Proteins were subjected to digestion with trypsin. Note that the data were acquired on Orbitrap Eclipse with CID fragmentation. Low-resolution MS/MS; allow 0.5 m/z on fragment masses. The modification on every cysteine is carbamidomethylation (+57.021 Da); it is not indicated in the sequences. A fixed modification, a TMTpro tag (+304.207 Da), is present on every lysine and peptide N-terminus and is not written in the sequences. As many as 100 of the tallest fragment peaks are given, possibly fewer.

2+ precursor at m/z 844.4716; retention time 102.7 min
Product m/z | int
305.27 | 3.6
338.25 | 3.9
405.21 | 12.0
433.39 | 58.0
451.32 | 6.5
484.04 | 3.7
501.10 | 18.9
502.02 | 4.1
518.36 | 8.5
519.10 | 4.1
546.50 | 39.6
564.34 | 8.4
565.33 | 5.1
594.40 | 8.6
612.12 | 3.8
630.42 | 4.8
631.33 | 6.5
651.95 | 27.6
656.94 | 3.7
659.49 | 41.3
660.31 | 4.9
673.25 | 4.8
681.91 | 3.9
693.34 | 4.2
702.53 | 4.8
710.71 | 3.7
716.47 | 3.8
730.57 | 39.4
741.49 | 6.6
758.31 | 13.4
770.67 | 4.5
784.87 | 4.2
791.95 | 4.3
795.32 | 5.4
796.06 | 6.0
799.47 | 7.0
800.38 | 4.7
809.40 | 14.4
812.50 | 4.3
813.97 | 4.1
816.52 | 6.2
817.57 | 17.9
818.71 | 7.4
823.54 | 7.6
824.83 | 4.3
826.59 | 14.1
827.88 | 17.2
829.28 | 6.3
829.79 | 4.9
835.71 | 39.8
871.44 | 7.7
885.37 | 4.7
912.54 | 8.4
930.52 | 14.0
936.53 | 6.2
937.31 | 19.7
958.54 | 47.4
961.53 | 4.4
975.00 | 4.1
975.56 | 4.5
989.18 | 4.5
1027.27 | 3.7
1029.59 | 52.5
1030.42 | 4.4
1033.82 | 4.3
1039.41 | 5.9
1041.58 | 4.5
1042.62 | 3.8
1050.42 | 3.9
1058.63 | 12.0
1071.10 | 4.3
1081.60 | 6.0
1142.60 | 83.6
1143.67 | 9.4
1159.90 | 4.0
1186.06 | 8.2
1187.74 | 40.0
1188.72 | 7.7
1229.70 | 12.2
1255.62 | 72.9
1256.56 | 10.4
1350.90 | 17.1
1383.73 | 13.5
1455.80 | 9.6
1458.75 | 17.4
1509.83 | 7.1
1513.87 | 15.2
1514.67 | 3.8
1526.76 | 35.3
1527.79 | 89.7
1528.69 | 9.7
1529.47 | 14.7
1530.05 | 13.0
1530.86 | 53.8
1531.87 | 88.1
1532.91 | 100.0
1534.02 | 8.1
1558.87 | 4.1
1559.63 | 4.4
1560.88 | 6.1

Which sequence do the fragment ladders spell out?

Precursor m/z 844.4716, charge 2+, neutral mass 1686.929 Da.

y series, C-terminal residue first, counted from water plus a proton (19.018):
y2 338.25: +319.23 = a gap, perhaps R + Y
y4 630.42: +292.17 = a gap, perhaps E + Y
y5 758.31: +127.89 = Q
y6 871.44: +113.13 = L/I
y7 958.54: +87.10 = S
y8 1029.59: +71.05 = A
y9 1142.60: +113.01 = L/I
y10 1255.62: +113.02 = L/I
Delta mass, final y ion to intact peptide (MH+): 432.32 = Q with the terminal +304.21

We read the b series from the N-terminus, starting from a proton (1.007):
b1 433.39: +432.38 = Q with the terminal +304.21
b2 546.50: +113.11 = L/I
b3 659.49: +112.99 = L/I
b4 730.57: +71.08 = A
b5 817.57: +87.00 = S
b6 930.52: +112.95 = L/I
b7 1058.63: +128.11 = Q
b8 1187.74: +129.11 = E
b9 1350.90: +163.16 = Y
b10 1513.87: +162.97 = Y
Last b ion to whole peptide (MH+, less water): 156.06 = R

The matching sequence is QILASLQEYYR, which has a calculated mass of 1686.927 Da. Note that the steps do not separate L from I.

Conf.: confident, 99%
Assignments: 338.25 y2, 630.42 y4, 758.31 y5, 871.44 y6, 958.54 y7, 1029.59 y8, 1142.60 y9, 1255.62 y10, 433.39 b1, 546.50 b2, 659.49 b3, 730.57 b4, 817.57 b5, 930.52 b6, 1058.63 b7, 1187.74 b8, 1350.90 b9, 1513.87 b10, 799.47 b5-H2O, 912.54 b6-H2O, 405.21 a1, 518.36 a2, 702.53 a4, 835.71 precursor-H2O²⁺, 660.31 b3 isotope, 818.71 b5 isotope, 1030.42 y8 isotope, 1143.67 y9 isotope, 1188.72 b8 isotope, 1256.56 y10 isotope